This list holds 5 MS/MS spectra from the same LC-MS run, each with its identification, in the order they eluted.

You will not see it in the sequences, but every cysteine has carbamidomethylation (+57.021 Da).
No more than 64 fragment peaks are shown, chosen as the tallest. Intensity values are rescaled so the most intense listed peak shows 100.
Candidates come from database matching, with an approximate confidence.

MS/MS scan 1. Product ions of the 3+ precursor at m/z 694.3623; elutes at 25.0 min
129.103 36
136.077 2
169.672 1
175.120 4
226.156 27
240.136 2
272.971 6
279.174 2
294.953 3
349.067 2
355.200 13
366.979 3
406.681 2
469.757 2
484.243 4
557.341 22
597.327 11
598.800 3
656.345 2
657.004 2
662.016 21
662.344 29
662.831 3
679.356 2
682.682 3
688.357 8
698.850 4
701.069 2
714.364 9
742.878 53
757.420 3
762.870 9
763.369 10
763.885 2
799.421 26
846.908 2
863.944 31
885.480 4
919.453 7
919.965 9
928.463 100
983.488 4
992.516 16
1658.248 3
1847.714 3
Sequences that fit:
1) PKEELGAGREEGAAEPALTR (99%)
Explained intensity: 72%
Bond coverage: 12 of 19
Neutral mass: 2080.065 Da
Residues the ladder does not order: A7-R9, G12-A13, A14-E15, P16-A17, L18-T19
Explained peaks:
129.103 36 ?
136.077 2 ?
169.672 1 ?
175.120 4 y1
226.156 27 b2
240.136 2 ?
272.971 6 ?
279.174 2 y5++
294.953 3 ?
349.067 2 ?
355.200 13 b3
366.979 3 ?
406.681 2 ?
469.757 2 b9++
484.243 4 b4
557.341 22 y5
597.327 11 b5
598.800 3 b11++
656.345 2 ?
657.004 2 ?
662.016 21 ?
662.344 29 ?
662.831 3 b13++
679.356 2 ?
682.682 3 ?
688.357 8 parent-H2O+++
698.850 4 ?
701.069 2 ?
714.364 9 y14++
742.878 53 y15++
757.420 3 y7
762.870 9 b15++
763.369 10 b15++ isotope
763.885 2 ?
799.421 26 y16++
846.908 2 b17++
863.944 31 y17++
885.480 4 y9
919.453 7 y18-H2O++
919.965 9 ?
928.463 100 y18++
983.488 4 ?
992.516 16 y19++
1658.248 3 ?
1847.714 3 ?

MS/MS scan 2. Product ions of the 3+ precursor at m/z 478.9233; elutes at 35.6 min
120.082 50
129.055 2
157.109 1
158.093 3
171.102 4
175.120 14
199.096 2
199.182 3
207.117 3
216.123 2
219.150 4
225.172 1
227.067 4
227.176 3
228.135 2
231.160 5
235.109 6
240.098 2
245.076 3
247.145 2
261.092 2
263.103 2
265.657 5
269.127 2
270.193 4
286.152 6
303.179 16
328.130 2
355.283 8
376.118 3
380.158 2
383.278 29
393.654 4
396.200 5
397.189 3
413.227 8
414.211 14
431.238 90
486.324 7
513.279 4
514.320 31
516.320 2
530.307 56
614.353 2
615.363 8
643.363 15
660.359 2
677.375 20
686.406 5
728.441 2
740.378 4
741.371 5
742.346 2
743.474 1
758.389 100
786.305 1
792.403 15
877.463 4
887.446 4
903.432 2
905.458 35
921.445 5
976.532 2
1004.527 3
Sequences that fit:
1) RLIMEDFVQQR (99%)
Explained intensity: 91%
Bond coverage: 9 of 10
Neutral mass: 1433.748 Da
Residues the ladder does not order: R1-L2
Explained peaks:
120.082 50 imm. F
129.055 2 ?
157.109 1 y1-H2O
158.093 3 y1-NH3
171.102 4 ?
175.120 14 y1
199.096 2 ?
199.182 3 internal LI-CO
207.117 3 ?
216.123 2 y3++
219.150 4 internal FV-CO
225.172 1 ?
227.067 4 internal ED-H2O
227.176 3 internal LI
228.135 2 internal VQ
231.160 5 ?
235.109 6 internal DF-CO
240.098 2 ?
245.076 3 internal ED
247.145 2 internal FV
261.092 2 internal ME
263.103 2 internal DF
265.657 5 y4++
269.127 2 ?
270.193 4 b2
286.152 6 y2-NH3
303.179 16 y2
328.130 2 ?
355.283 8 a3
376.118 3 internal MED
380.158 2 ?
383.278 29 b3
393.654 4 ?
396.200 5 ?
397.189 3 ?
413.227 8 y3-H2O
414.211 14 y3-NH3
431.238 90 y3
486.324 7 a4
513.279 4 y4-NH3
514.320 31 b4
516.320 2 ?
530.307 56 y4
614.353 2 ?
615.363 8 a5
643.363 15 b5
660.359 2 ?
677.375 20 y5
686.406 5 ?
728.441 2 ?
740.378 4 b6-H2O
741.371 5 ?
742.346 2 ?
743.474 1 ?
758.389 100 b6
786.305 1 ?
792.403 15 y6
877.463 4 a7
887.446 4 b7-H2O
903.432 2 y7-H2O
905.458 35 b7
921.445 5 y7
976.532 2 a8
1004.527 3 b8

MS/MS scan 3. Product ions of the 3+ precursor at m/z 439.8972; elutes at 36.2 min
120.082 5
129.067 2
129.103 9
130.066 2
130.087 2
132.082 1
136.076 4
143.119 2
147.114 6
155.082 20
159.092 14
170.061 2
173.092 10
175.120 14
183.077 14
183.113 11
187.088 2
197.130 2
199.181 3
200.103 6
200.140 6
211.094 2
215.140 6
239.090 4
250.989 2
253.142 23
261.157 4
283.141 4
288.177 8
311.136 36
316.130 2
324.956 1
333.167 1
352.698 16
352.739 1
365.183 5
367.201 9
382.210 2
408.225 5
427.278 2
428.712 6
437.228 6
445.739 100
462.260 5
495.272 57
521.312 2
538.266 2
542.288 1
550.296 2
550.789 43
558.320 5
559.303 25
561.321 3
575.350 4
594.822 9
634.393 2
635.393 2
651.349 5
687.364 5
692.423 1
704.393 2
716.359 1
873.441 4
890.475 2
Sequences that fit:
1) EAQVWEMLRR (99%)
Explained intensity: 68%
Bond coverage: 7 of 9
Neutral mass: 1316.670 Da
Residues the ladder does not order: M7-R9
Explained peaks:
120.082 5 ?
129.067 2 ?
129.103 9 ?
130.066 2 ?
130.087 2 ?
132.082 1 ?
136.076 4 ?
143.119 2 ?
147.114 6 ?
155.082 20 ?
159.092 14 imm. W
170.061 2 ?
173.092 10 a2
175.120 14 y1
183.077 14 b2-H2O
183.113 11 ?
187.088 2 ?
197.130 2 ?
199.181 3 ?
200.103 6 internal AQ
200.140 6 ?
211.094 2 ?
215.140 6 ?
239.090 4 ?
250.989 2 ?
253.142 23 ?
261.157 4 ?
283.141 4 ?
288.177 8 y4++
311.136 36 b3-H2O
316.130 2 internal WE
324.956 1 ?
333.167 1 ?
352.698 16 y5++
352.739 1 ?
365.183 5 ?
367.201 9 ?
382.210 2 ?
408.225 5 ?
427.278 2 y3-NH3
428.712 6 ?
437.228 6 y6-NH3++
445.739 100 y6++
462.260 5 ?
495.272 57 y7++
521.312 2 ?
538.266 2 ?
542.288 1 ?
550.296 2 y8-H2O++
550.789 43 y8-NH3++
558.320 5 y4-NH3
559.303 25 y8++
561.321 3 ?
575.350 4 y4
594.822 9 y9++
634.393 2 ?
635.393 2 ?
651.349 5 ?
687.364 5 y5-NH3
692.423 1 ?
704.393 2 y5
716.359 1 ?
873.441 4 y6-NH3
890.475 2 y6

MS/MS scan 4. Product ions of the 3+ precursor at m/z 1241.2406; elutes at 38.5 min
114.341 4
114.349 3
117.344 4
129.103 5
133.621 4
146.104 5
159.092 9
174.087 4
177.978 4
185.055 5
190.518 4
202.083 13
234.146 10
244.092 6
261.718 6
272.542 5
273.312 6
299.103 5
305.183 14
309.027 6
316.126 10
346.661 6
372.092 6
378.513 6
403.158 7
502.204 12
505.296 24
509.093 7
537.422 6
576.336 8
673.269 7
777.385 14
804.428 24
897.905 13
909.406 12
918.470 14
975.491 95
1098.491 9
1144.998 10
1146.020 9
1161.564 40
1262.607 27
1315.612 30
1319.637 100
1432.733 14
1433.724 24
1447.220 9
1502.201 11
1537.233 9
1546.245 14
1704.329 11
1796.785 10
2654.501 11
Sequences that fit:
1) NSNWESSASKPVSGWGEGGQNEIGTWGNGGNASLASK with an M+1 precursor (90%)
Explained intensity: 72%
Bond coverage: 16 of 36
Neutral mass: 3720.700 Da (M+1 peak)
Residues the ladder does not order: N1-S2, E5-S6, S7-K10, P11-E22, G29-N31, S33-L34, S36-K37
Explained peaks:
114.341 4 ?
114.349 3 ?
117.344 4 ?
129.103 5 y1-H2O
133.621 4 ?
146.104 5 ?
159.092 9 imm. W
174.087 4 a2
177.978 4 ?
185.055 5 b2-NH3
190.518 4 ?
202.083 13 b2
234.146 10 y2
244.092 6 internal NE
261.718 6 ?
272.542 5 ?
273.312 6 ?
299.103 5 b3-NH3
305.183 14 y3
309.027 6 ?
316.126 10 b3
346.661 6 ?
372.092 6 ?
378.513 6 ?
403.158 7 ?
502.204 12 b4
505.296 24 y5
509.093 7 ?
537.422 6 ?
576.336 8 y6
673.269 7 ?
777.385 14 ?
804.428 24 y9
897.905 13 ?
909.406 12 ?
918.470 14 y10
975.491 95 y11
1098.491 9 ?
1144.998 10 b22++
1146.020 9 ?
1161.564 40 y12
1262.607 27 y13
1315.612 30 y27++
1319.637 100 y14
1432.733 14 y15
1433.724 24 y15 isotope
1447.220 9 ?
1502.201 11 y31++
1537.233 9 y32-NH3++
1546.245 14 ?
1704.329 11 ?
1796.785 10 ?
2654.501 11 ?

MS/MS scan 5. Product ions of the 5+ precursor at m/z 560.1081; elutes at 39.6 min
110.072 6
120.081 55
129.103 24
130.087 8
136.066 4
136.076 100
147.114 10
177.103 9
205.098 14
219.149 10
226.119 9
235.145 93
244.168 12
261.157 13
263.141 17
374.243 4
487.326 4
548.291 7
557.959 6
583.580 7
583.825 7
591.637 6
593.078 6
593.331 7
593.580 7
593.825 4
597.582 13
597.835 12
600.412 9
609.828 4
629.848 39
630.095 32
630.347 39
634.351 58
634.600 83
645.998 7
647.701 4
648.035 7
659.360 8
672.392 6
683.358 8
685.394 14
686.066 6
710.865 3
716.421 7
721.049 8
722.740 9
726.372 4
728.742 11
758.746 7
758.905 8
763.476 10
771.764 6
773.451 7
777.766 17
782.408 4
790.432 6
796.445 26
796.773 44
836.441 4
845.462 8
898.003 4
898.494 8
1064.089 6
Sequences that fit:
1) YVFGFELKQFDRKHHTYILINK (90%)
Explained intensity: 50%
Bond coverage: 10 of 21
Neutral mass: 2795.504 Da
Residues the ladder does not order: Y1-V2, G4-E6, K8-T16
Explained peaks:
110.072 6 imm. H
120.081 55 imm. F
129.103 24 y1-H2O
130.087 8 y1-NH3
136.066 4 ?
136.076 100 imm. Y
147.114 10 y1
177.103 9 internal FG-CO
205.098 14 internal FG
219.149 10 ?
226.119 9 ?
235.145 93 a2
244.168 12 y4++
261.157 13 y2
263.141 17 b2
374.243 4 y3
487.326 4 y4
548.291 7 ?
557.959 6 ?
583.580 7 ?
583.825 7 ?
591.637 6 ?
593.078 6 ?
593.331 7 ?
593.580 7 ?
593.825 4 ?
597.582 13 ?
597.835 12 ?
600.412 9 y5
609.828 4 ?
629.848 39 ?
630.095 32 ?
630.347 39 ?
634.351 58 ?
634.600 83 ?
645.998 7 ?
647.701 4 y15+++
648.035 7 y15+++ isotope
659.360 8 ?
672.392 6 ?
683.358 8 ?
685.394 14 y16+++
686.066 6 ?
710.865 3 ?
716.421 7 ?
721.049 8 ?
722.740 9 ?
726.372 4 ?
728.742 11 ?
758.746 7 ?
758.905 8 ?
763.476 10 y6
771.764 6 ?
773.451 7 ?
777.766 17 ?
782.408 4 ?
790.432 6 ?
796.445 26 y19+++
796.773 44 y19+++ isotope
836.441 4 ?
845.462 8 y20+++
898.003 4 y14-H2O++
898.494 8 y14-NH3++
1064.089 6 ?

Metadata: The sample was prepared from Homo sapiens. The digestion used trypsin. Which fragmentation method? HCD.